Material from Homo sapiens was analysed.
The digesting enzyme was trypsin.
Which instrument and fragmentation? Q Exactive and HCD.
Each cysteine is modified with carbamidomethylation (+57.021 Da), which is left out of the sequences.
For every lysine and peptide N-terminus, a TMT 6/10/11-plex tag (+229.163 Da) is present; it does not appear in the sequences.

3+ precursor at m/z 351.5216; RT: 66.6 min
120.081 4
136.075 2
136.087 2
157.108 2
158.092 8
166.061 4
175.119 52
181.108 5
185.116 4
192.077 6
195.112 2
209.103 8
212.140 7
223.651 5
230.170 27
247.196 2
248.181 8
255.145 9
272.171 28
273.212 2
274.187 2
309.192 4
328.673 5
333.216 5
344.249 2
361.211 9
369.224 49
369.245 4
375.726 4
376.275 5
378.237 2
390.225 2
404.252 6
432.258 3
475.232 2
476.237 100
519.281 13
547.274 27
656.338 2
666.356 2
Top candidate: MDAHPPR - 0.99
Monoisotopic mass: 1051.5436 Da; Precursor mass error: -0.6 ppm; Matched intensity: 81%; Backbone bonds with an ion: 6 of 6; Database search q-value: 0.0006; Order taken from the database: none
Peak labels:
m/z 476.237: b2
m/z 175.119: y1
m/z 369.224: y3
m/z 272.171: y2
m/z 230.170: whole tag
m/z 547.274: b3
m/z 519.281: a3
m/z 255.145: y2-17
m/z 361.211: b1
m/z 158.092: y1-17
m/z 209.103: internal AH
m/z 181.108: internal AH-28
m/z 333.216: a1
m/z 185.116: y3^2
m/z 157.108: y1-18
m/z 195.112: internal PP